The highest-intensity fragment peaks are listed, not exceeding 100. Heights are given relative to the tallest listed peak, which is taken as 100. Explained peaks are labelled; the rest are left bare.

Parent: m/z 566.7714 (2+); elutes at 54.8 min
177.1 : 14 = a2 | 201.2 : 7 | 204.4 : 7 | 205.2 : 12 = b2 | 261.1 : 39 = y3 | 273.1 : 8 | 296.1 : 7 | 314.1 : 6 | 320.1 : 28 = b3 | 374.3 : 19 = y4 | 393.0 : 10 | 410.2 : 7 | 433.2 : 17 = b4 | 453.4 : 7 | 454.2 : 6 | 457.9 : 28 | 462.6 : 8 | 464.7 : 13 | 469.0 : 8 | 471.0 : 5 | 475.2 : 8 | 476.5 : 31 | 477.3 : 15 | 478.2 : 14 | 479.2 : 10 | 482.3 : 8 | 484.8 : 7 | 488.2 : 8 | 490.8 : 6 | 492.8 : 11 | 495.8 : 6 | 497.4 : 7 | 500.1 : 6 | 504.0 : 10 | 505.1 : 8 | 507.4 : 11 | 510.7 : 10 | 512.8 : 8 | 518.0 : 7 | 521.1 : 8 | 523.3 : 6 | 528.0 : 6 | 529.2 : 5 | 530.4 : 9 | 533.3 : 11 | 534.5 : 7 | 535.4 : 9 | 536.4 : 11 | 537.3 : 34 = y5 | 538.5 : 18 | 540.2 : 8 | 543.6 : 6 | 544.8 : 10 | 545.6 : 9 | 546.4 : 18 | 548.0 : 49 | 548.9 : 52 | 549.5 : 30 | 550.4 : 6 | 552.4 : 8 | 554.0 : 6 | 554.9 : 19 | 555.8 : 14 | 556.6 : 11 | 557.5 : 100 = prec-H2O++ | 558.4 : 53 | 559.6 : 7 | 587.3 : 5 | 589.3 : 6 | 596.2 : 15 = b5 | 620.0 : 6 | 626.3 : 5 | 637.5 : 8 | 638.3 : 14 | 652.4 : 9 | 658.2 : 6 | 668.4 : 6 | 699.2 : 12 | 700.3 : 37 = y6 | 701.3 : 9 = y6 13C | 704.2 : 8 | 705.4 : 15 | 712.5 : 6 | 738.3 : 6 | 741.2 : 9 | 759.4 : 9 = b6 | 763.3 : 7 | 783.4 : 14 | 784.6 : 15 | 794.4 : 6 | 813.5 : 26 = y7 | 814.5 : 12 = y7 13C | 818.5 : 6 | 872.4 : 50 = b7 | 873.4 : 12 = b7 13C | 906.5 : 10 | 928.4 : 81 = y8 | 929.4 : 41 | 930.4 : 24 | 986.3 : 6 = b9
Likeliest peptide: GFDLM[+31.9898]YIGGK
Estimated confidence: 90%
Molecular formula: C51H77N11O16S
Monoisotopic mass: 1131.5270 Da
Share of listed intensity explained: 35%
Bonds covered: 7 of 9
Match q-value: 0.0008
Protein match: Nephronectin (NPNT, Q6UXI9)
Location: 200-209
Species: Homo sapiens
Neutral mass: 1131.528 Da
Order not fixed by the main ion series: G1-F2

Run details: The digest was prepared with trypsin. Data were collected with CID fragmentation on Orbitrap Fusion Lumos. Fragment tolerance: 0.5 m/z.